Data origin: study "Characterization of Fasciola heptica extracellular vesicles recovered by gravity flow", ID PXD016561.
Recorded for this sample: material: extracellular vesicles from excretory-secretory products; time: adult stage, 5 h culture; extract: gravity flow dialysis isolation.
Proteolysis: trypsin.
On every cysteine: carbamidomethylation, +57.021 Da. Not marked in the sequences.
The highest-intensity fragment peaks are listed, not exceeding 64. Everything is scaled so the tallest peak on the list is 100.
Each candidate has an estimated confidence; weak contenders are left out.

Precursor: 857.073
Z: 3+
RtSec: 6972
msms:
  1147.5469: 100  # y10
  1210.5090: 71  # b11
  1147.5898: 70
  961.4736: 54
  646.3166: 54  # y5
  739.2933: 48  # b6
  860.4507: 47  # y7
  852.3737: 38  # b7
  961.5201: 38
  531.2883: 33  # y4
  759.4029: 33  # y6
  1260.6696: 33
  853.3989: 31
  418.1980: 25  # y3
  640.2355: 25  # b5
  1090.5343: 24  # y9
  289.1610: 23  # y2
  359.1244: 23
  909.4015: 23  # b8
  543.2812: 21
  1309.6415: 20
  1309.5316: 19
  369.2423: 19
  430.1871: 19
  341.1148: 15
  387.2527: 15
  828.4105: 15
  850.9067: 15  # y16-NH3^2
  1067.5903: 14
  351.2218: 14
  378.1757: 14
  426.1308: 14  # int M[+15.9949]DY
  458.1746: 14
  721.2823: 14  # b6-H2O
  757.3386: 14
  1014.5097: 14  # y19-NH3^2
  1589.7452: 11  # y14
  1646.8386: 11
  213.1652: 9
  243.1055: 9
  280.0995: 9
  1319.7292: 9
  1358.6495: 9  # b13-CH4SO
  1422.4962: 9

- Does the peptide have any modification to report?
  Yep: oxidation on M2.

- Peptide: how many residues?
  Peptide length = 23 residues.

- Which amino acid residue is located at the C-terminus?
  R, arginine.

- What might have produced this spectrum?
  1. VM[+15.9949]DYDVIGADDVIGETTIDLENR | 0.99

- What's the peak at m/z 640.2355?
  m/z 640.2355 corresponds to b5, i.e. the first 5 residues (VMDYD), charge 1+.

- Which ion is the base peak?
  The annotation at m/z 1147.5469 is y10, which stands for the last 10 residues (GETTIDLENR), charge 1+.